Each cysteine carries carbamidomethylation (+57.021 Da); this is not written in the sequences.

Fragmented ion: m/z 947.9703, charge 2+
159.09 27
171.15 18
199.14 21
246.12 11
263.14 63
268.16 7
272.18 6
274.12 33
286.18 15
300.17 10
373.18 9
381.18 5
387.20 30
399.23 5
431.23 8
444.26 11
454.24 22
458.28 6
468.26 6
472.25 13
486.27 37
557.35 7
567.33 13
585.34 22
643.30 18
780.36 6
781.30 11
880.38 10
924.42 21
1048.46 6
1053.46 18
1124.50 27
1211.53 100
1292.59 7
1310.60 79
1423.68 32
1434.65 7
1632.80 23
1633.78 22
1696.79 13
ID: VVSWLVSAEGSHPDPAPF [very strong]
PTMs: none
Molecular formula: C88H127N21O26
Error: -0.0 ppm
Matched intensity: 89%
Cleavages seen: 11 of 17
From protein: Segment polarity protein dishevelled homolog DVL-3 (DVL3, Q92997)
Position in protein: 74-91
Protein's organism: Homo sapiens
Fragment assignments: 263.14: y2, 431.23: y4, 643.30: y6, 924.42: y9, 1053.46: y10, 1124.50: y11, 1211.53: y12, 1310.60: y13, 1423.68: y14, 1696.79: y16, 199.14: b2, 286.18: b3, 472.25: b4, 585.34: b5, 1632.80: b16, 1292.59: y13-H2O, 268.16: b3-H2O, 454.24: b4-H2O, 567.33: b5-H2O, 171.15: a2, 444.26: a4, 246.12: internal SW-CO, 272.18: internal WL-CO, 274.12: internal SW, 300.17: internal WL, 373.18: internal VSW, 387.20: internal SWL, 486.27: internal VSWL, 159.09: imm W

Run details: The material is from Homo sapiens. Ions fragmented via HCD.